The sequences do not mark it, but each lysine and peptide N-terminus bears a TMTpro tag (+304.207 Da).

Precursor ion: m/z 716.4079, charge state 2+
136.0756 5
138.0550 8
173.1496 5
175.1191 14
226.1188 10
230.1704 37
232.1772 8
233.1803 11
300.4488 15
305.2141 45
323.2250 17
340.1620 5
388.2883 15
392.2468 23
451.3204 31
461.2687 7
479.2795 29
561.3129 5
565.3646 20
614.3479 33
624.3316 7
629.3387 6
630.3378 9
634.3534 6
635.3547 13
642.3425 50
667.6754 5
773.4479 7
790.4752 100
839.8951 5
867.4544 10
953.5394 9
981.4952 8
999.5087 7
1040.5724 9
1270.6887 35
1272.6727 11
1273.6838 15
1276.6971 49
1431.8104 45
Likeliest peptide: SSYPQNK [99%]
Molecular formula: C51[13C]14H104N12[15N]4O19
Monoisotopic mass: 1430.8015 Da
Error: -0.2 ppm
Intensity explained: 61%
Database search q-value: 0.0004
Order not shown by the fragments: P4-Q5
Fragment matches:
mz,ion
136.0756,imm. Y
226.1188,internal-PQ
305.2141,whole tag
340.1620,internal-PQN
392.2468,b1
451.3204,y1
461.2687,b2-H2O
479.2795,b2
565.3646,y2
614.3479,a3
624.3316,b3-H2O
642.3425,b3
773.4479,y4-NH3
790.4752,y4
867.4544,b5
953.5394,y5
981.4952,b6
1040.5724,y6
1431.8104,parent

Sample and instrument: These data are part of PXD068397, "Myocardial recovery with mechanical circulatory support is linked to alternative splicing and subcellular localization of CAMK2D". Sample organism: Homo sapiens. Digestion enzyme: trypsin. The mass spectrometer was Q Exactive HF-X. Fragment m/z values are singly charged equivalents where a charge could be assigned, and as recorded otherwise.